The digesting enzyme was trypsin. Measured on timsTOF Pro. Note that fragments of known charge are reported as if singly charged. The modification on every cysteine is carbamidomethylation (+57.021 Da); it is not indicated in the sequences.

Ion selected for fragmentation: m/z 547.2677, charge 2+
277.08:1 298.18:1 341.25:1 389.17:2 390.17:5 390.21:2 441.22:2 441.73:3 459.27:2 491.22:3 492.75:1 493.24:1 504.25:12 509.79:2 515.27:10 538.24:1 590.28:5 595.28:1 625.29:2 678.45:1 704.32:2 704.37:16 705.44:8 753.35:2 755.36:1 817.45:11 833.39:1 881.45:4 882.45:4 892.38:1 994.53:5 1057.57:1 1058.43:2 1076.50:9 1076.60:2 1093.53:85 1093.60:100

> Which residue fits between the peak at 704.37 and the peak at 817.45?
Measured gap 113.08 versus residue mass 113.08: a match to leucine or isoleucine (L/I).

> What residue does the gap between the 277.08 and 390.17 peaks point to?
Peak-to-peak difference 113.09; matches leucine or isoleucine (L/I), residue mass 113.08.

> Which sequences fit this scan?
M[Oxidation]ELK[Lactyl]NQSR [90%]

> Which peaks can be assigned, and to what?
1093.53: p
704.37: y5
504.25: y4
817.45: y6
515.27: p-CH4SO++
390.17: b3
590.28: b4
390.21: y3
704.32: b5
277.08: b2